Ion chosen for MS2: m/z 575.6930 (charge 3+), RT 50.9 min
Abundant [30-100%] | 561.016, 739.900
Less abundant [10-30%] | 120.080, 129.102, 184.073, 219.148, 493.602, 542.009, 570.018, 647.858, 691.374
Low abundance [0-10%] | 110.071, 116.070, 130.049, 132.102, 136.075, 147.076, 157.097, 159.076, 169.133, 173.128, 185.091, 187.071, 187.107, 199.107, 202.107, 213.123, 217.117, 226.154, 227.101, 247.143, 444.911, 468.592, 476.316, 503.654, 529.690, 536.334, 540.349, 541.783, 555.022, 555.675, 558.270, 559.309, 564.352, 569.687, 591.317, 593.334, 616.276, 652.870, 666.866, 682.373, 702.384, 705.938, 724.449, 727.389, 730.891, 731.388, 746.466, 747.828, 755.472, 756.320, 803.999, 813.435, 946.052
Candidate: TPVIRLRFKRLQPT (prob. 40%) or something unlisted (prob. 60%)
Measured neutral mass: 1724.057 Da
Assigned peaks: immonium F = 120.080; b2 = 199.107; y2 = 217.117; y13+++ = 542.009; prec-H2O+++ = 569.687; prec-NH3+++ = 570.018; y11-NH3++ = 705.938; y6-H2O = 724.449; b12-NH3++ = 746.466; y12-NH3++ = 755.472; y13-NH3++ = 803.999

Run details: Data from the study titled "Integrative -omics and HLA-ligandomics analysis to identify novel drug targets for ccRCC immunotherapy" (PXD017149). Organism of origin: Homo sapiens. Recorded for this sample: material: tumor tissue; clinical group: clear cell renal cell carcinoma; extract: HLA class II peptides (Tü39 and L243 immunoprecipitation). Measurement was carried out with no protease digestion. Instrument used: LTQ Orbitrap. Fragmentation used: HCD.